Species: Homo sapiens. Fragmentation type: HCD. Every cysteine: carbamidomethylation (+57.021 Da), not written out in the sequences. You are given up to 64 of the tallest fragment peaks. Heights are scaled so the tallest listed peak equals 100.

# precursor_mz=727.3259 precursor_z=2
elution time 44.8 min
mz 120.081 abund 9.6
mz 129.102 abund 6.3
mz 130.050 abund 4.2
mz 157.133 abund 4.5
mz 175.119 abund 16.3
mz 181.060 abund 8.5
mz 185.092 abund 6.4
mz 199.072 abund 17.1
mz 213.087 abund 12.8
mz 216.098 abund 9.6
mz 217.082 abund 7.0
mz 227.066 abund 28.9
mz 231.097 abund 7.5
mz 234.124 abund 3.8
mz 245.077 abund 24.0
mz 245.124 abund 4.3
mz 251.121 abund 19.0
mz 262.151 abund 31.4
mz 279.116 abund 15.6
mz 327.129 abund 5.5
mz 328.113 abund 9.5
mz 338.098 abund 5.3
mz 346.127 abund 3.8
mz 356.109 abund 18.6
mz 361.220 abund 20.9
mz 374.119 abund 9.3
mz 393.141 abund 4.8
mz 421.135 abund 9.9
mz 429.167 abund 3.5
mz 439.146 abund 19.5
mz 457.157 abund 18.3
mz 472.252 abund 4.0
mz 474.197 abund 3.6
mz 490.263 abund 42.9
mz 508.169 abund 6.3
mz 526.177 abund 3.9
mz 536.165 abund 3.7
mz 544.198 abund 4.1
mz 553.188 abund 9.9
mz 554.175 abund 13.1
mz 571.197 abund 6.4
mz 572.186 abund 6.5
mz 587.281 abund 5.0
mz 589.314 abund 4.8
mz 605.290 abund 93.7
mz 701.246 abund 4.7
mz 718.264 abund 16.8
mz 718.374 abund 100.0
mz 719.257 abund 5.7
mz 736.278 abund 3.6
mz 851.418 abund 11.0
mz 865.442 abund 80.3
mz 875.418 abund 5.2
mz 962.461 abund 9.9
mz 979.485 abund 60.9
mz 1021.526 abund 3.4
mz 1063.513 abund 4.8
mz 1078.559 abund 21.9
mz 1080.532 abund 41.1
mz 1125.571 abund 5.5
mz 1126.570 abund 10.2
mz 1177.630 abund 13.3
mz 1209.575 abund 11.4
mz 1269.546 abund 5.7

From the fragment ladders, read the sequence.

The precursor m/z of 727.3259 at charge 2+ translates to a neutral mass of 1452.637 Da.

y series (read from the C-terminus; start 19.018, water plus a proton):
y1 175.119: +156.101 = R
y2 262.151: +87.032 = S
y3 361.220: +99.069 = V
y4 490.263: +129.043 = E
y5 605.290: +115.027 = D
y6 718.374: +113.084 = L/I
y7 865.442: +147.068 = F
y8 979.485: +114.043 = N
y9 1080.532: +101.047 = T
y10 1209.575: +129.043 = E
From the last y ion to the intact peptide (MH+): 244.07 = a gap consistent with D + E, or M(+15.99) + P

From a start of one proton (1.007), the b ions read from the N-terminal end:
b2 245.077: +244.070 = a gap consistent with D + E, or M(+15.99) + P
b3 374.119: +129.042 = E
b? 736.278: +362.159 = an open gap

Sequence with mass gaps: <244.070>ETNFLDEVSR. L is written for L/I.

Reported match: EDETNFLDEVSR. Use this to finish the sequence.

ED weighs 244.070, for the gap of 244.070.
Its calculated mass is 1452.637 Da, and the precursor gives 1452.637.

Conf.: confident, 99%
Annotation:
m/z 120.081: imm. F
m/z 175.119: y(1)
m/z 213.087: internal ET-H2O
m/z 216.098: internal TN
m/z 217.082: a(2)
m/z 227.066: b(2)-H2O
m/z 231.097: internal ET
m/z 245.077: b(2)
m/z 245.124: y(2)-NH3
m/z 262.151: y(2)
m/z 346.127: a(3)
m/z 356.109: b(3)-H2O
m/z 361.220: y(3)
m/z 374.119: b(3)
m/z 457.157: b(4)-H2O
m/z 472.252: y(4)-H2O
m/z 490.263: y(4)
m/z 571.197: b(5)-H2O
m/z 572.186: b(5)-NH3
m/z 587.281: y(5)-H2O
m/z 605.290: y(5)
m/z 718.264: b(6)-H2O
m/z 718.374: y(6)
m/z 719.257: b(6)-NH3
m/z 736.278: b(6)
m/z 865.442: y(7)
m/z 962.461: y(8)-NH3
m/z 979.485: y(8)
m/z 1063.513: y(9)-NH3
m/z 1080.532: y(9)
m/z 1209.575: y(10)